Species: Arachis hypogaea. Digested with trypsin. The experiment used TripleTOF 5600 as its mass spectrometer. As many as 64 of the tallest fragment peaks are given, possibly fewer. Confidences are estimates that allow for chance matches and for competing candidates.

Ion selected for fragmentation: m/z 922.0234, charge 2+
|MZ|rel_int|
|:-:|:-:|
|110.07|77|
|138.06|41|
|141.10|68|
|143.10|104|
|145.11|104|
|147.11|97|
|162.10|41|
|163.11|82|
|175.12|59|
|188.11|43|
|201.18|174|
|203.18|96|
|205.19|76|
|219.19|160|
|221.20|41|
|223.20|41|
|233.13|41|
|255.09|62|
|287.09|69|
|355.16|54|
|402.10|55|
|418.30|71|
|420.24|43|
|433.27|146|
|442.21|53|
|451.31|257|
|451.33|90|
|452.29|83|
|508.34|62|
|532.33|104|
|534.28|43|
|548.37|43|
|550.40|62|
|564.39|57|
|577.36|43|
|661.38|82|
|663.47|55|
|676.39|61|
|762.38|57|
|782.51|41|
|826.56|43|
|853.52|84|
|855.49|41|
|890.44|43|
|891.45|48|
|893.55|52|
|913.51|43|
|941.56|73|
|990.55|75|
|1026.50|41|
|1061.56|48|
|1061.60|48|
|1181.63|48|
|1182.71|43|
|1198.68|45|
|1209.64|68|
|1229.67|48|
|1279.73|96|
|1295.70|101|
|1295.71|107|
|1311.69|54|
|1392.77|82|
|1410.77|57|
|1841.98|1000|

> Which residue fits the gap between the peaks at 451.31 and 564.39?
Observed difference: 113.08. Matching residue: leucine or isoleucine (L/I). Residue mass: 113.08.

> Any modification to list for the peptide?
Yes. To be listed: an iTRAQ 8-plex tag on the N-terminus and an iTRAQ 8-plex tag on K11.

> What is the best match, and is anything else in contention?
[+304.2054]-QVEETVAFAIK[+304.2054]
Chance of being right: 99%
Other candidates: none in contention

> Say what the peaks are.
433.27 (b1), 451.31 (y1), 532.33 (b2), 564.39 (y2), 661.38 (b3), 782.51 (y4), 853.52 (y5), 891.45 (b5), 913.51 (precursor-NH3 2+), 990.55 (b6), 1061.56 (b7), 1182.71 (y8), 1279.73 (b9), 1311.69 (y9), 1392.77 (b10), 1410.77 (y10)

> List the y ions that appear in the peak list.
y1, y2, y4, y5, y8, y9 and y10.

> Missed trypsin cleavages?
Count: 0.

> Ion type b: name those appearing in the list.
b1, b2, b3, b5, b6, b7, b9 and b10.

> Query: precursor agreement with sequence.
The mass error is -21.1 ppm, as the calculated m/z is 922.0429.